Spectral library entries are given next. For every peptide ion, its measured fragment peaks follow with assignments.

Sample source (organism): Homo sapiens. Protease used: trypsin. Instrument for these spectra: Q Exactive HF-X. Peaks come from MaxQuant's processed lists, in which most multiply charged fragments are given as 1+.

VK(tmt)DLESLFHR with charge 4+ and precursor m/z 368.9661
    102.055=1398 <immonium E>
    110.071=3511 <immonium H>
    112.087=452 <immonium R-NH3>
    120.081=10000 <immonium F>
    149.045=3884
    151.126=462
    155.093=395
    155.118=378
    156.077=676
    156.593=1472 <y2(2+)>
    157.109=431 <y1-H2O>
    158.093=696 <y1-NH3>
    167.056=6348
    171.077=505
    173.129=1696 <internal SL-CO>
    173.150=335
    175.119=7480 <y1>
    183.113=436 <internal SL-H2O>
    189.088=333 <internal ES-CO>
    199.072=671 <internal ES-H2O>
    201.124=5254 <internal SL>
    215.140=904 <internal LE-CO>
    217.082=443 <internal ES>
    225.044=391
    229.119=877 <internal DL>
    230.128=1011 <y3(2+)>
    230.171=7217 <cleaved tag>
    243.135=647 <internal LE>
    252.146=789
    281.052=824
    285.135=1487 <internal FH>
    294.168=798 <y2-H2O>
    295.152=1591 <y2-NH3>
    299.062=6118
    301.244=4080
    312.179=7427 <y2>
    313.121=687
    327.079=1687
    329.240=3469
    346.266=1971
    442.221=646 <y3-NH3>
    457.335=1356 <b2>
    459.247=6938 <y3>
    554.351=2764 <b3-H2O>
    572.331=1531 <y4>
    572.362=5151 <b3>
    640.424=763
    641.383=1085
    657.450=1583 <a4>
    659.363=3003 <y5>
    683.394=444
    685.446=1283 <b4>
    744.483=870
    754.466=397
    770.389=402
    770.396=1016 <y6-H2O>
    786.495=586 <a5>
    788.406=1796 <y6>
    814.489=519 <b5>
    882.551=378
    883.510=632 <b6-H2O>
    901.521=864 <b6>
    968.600=515
    986.610=448
P(correct): 0.99

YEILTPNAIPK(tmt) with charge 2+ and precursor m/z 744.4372
    102.055=162 <immonium E>
    110.072=598
    120.081=513
    136.076=2024 <immonium Y>
    158.093=111 <internal NA-CO>
    167.082=106
    173.150=177
    175.119=226
    176.160=120
    184.109=128 <internal PN-CO>
    186.088=175 <internal NA>
    186.153=126
    187.145=107 <internal LT-CO>
    188.160=141
    192.102=111
    197.129=315 <internal LT-H2O>
    199.108=135 <internal TP>
    199.181=377 <internal IL-CO>
    202.087=105
    212.104=1119 <internal PN>
    215.140=759 <internal LT>
    227.176=391 <internal IL>
    229.167=107
    230.171=2776 <cleaved tag>
    237.124=408
    243.135=341 <internal EI>
    247.108=202
    248.181=155
    265.119=2341 <a2>
    283.141=3079 <internal PNA>
    293.114=5420 <b2>
    301.244=138
    310.213=284 <internal ILT-H2O>
    313.244=128
    316.201=146
    328.224=269 <internal ILT>
    329.240=171
    349.140=253
    351.203=235
    360.193=244
    368.230=466
    376.151=185
    376.277=1241 <y1>
    384.189=533 <internal TPNA>
    386.261=154
    394.161=488
    396.225=357 <internal PNAI>
    406.198=1007 <b3>
    462.223=123
    469.278=128
    472.327=153
    473.330=10000 <y2>
    497.273=116
    507.246=153
    586.414=527 <y3>
    657.452=273 <y4>
    771.495=148 <y5>
    868.548=1025 <y6>
    885.595=235
    956.668=124
    984.663=258
    1170.745=108
    1487.905=116
P(correct): 0.99

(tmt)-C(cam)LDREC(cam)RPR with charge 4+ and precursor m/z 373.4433
    102.055=365 <immonium E>
    110.071=2396
    112.087=1136 <immonium R-NH3>
    115.087=1216
    116.017=674
    120.081=437
    123.358=362
    133.043=1002 <immonium C(cam)>
    136.076=371
    140.082=579
    141.096=472
    146.860=476
    158.093=1067 <y1-NH3>
    163.978=390
    175.119=5557 <y1>
    192.751=373
    208.324=445
    214.138=8623
    230.171=7095 <cleaved tag>
    250.989=786
    253.973=947
    255.146=455 <y2-NH3>
    272.173=2771 <y2>
    285.010=1168
    286.010=5020
    287.007=6167
    288.007=9282
    302.060=1003
    303.079=450
    306.018=427
    350.691=693
    356.071=4683
    358.068=10000
    359.180=571 <y5(2+)>
    362.207=1372 <a1>
    367.230=809
    376.277=1410
    380.257=661
    387.710=764 <b4(2+)>
    390.202=3899 <b1>
    416.217=709
    428.715=732 <y6-NH3(2+)>
    438.235=606
    445.884=468
    446.287=645
    446.772=524
    452.235=433 <b5(2+)>
    475.444=388
    486.228=1035 <y7-NH3(2+)>
    503.285=945 <b2>
    542.772=760 <y8-NH3(2+)>
    565.905=409
    582.929=378
    587.788=466
    588.305=3276 <y4>
    618.314=695 <b3>
    639.535=467
    873.450=2076 <y6>
    1042.349=409
    1055.545=398
    1117.653=625
    1118.630=811
    1318.393=461
    1490.754=5415 <parent>
P(correct): 0.99

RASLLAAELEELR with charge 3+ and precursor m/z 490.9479
    102.055=2795 <immonium E>
    110.071=6094
    112.087=514 <immonium R-NH3>
    115.087=459
    116.017=2008
    120.081=1956
    133.043=4106
    136.076=881
    158.093=1099 <b3(2+)>
    173.150=510
    175.119=4290 <y1>
    186.153=468
    186.644=535
    188.160=548
    214.548=617
    226.156=583
    230.171=10000
    232.112=510
    248.181=2585
    251.140=721
    254.149=479
    271.177=463 <b5(2+)>
    273.213=929
    288.204=1224 <y2>
    297.192=748
    301.208=4041
    315.260=438
    325.187=454
    330.271=477
    341.165=511
    343.255=700
    359.240=853
    368.228=602
    372.282=1472
    372.704=508
    376.277=3306
    377.240=491
    386.260=474
    396.225=1011
    400.277=8584
    417.303=2744
    469.298=3147
    472.326=1249
    482.310=2703
    525.268=635
    532.313=1962
    538.336=2028
    548.305=803
    559.434=472
    560.308=9551
    607.342=655
    612.384=3301 <b6>
    617.327=456
    631.382=1157
    635.336=1549
    659.376=2469 <y5>
    683.422=5015 <b7>
    788.420=1417 <y6>
    794.453=1166 <b8-H2O>
    812.465=2415 <b8>
    1084.606=740
    1091.681=1307
    1190.751=746
    1313.873=1015
P(correct): 0.99